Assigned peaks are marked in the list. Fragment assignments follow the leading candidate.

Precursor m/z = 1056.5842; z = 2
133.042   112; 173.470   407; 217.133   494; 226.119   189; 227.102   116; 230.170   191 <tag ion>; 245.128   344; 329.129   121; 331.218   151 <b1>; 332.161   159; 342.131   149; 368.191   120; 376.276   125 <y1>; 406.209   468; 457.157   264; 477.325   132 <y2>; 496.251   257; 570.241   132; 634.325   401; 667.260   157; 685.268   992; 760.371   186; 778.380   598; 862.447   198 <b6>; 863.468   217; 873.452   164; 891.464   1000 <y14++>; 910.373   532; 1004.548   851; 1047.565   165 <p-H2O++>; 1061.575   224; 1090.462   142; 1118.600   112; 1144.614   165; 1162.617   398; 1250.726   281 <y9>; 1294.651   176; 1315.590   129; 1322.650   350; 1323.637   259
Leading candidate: [TMT6plex]-TPASFEPSIDYVVTK[TMT6plex] (0.90)
Modified residues: a TMT 6/10/11-plex tag on the N-terminus and a TMT 6/10/11-plex tag on K15; Bond coverage: 4 of 14; Protein match: Carbamoyl phosphate synthase arginine-specific large chain, chloroplastic (CHLRE_08g358580v5, A0A2K3DGA4); Residues: 424-438; Protein's organism: Chlamydomonas reinhardtii; Stretches of unproven order: P2-E6, P7-V13

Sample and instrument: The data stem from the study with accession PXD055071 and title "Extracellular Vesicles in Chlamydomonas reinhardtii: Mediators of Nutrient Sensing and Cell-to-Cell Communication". Sample organism: Chlamydomonas reinhardtii. Cells grown in TAP or nitrogen-free TAP under continuous light at 25 °C; extracellular vesicles isolated from culture medium and proteins analysed by LC-MS/MS on an Orbitrap Fusion. Recorded for this sample: material: extracellular vesicles from culture medium. Enzyme used for proteolysis: trypsin. MS instrument: Orbitrap Fusion | fragmentation: HCD.